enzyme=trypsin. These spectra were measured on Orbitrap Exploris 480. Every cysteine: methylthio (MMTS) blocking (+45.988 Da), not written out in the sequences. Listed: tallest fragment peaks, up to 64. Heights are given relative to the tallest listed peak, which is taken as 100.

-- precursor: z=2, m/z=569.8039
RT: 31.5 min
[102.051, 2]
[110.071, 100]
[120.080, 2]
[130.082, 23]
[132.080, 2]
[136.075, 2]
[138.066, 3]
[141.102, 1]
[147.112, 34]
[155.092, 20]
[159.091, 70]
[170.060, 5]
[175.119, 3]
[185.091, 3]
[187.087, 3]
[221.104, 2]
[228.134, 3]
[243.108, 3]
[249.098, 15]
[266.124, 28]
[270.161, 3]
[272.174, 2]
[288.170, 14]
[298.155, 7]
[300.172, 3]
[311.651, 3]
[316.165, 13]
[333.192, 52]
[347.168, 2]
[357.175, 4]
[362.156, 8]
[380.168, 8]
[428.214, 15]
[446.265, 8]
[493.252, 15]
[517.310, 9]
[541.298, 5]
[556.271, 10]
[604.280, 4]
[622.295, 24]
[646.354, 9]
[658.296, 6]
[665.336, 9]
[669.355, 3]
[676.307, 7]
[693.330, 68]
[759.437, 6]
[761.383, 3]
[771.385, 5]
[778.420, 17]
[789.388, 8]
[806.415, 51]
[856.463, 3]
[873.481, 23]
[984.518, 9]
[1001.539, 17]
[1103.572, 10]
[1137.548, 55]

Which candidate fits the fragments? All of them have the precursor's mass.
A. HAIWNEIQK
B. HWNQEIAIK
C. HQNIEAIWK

HQNIEAIWK, option C. Match counts for b and y ions: 2 for A, 2 for B and 15 for C.

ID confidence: 99%
Ions assigned: 147.11 y1 | 333.19 y2 | 517.31 y4 | 646.35 y5 | 759.44 y6 | 873.48 y7 | 1001.54 y8 | 266.12 b2 | 380.17 b3 | 493.25 b4 | 622.30 b5 | 311.65 b5++ | 693.33 b6 | 347.17 b6++ | 806.42 b7 | 316.17 y2-NH3 | 856.46 y7-NH3 | 984.52 y8-NH3 | 249.10 b2-NH3 | 362.16 b3-H2O | 604.28 b5-H2O | 676.31 b6-NH3 | 789.39 b7-NH3 | 665.34 a6 | 778.42 a7 | 228.13 internal-NI | 243.11 internal-QN | 272.17 internal-IW-CO | 300.17 internal-IW | 357.18 internal-NIE | 428.21 internal-NIEA | 110.07 imm(H) | 159.09 imm(W)